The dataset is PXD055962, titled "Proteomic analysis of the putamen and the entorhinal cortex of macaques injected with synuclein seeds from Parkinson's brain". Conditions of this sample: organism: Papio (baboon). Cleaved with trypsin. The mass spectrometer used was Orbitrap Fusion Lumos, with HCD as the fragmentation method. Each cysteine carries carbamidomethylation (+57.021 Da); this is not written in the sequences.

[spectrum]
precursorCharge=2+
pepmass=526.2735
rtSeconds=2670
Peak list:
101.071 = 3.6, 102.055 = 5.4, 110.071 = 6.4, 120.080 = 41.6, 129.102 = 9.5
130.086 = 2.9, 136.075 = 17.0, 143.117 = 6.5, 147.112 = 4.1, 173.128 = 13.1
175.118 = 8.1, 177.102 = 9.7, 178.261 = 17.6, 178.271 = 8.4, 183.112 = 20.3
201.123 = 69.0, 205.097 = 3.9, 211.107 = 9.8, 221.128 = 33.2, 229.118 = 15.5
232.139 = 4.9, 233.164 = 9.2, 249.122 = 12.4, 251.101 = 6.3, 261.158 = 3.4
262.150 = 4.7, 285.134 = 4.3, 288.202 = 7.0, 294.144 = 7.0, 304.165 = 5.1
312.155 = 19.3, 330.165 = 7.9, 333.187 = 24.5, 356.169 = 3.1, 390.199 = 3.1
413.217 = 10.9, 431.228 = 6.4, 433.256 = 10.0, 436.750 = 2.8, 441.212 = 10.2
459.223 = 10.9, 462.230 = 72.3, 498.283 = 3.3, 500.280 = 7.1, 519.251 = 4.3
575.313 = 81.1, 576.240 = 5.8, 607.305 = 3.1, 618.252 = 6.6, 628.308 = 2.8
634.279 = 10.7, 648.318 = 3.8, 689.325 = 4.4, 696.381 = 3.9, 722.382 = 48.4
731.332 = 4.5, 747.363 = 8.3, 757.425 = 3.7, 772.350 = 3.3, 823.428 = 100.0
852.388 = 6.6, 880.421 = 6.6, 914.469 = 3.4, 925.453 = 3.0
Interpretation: EVTFLEASR - very high
Modified residues: none
Elemental formula: C46H74N12O16
Intensity explained: 66%
Bonds covered: 7 of 8
Neutral mass: 1050.532 Da
Order not shown by the fragments: E1-V2
Assignments:
- y1, 175.118
- y2, 262.150
- y3, 333.187
- y4, 462.230
- y5, 575.313
- y6, 722.382
- y7, 823.428
- b2, 229.118
- b3, 330.165
- b2-H2O, 211.107
- b3-H2O, 312.155
- b4-H2O, 459.223
- a1, 102.055
- a2, 201.123
- internal-TF-CO, 221.128
- internal-FL-CO, 233.164
- internal-TF, 249.122
- internal-FL, 261.158
- internal-FLE, 390.199
- immonium F, 120.080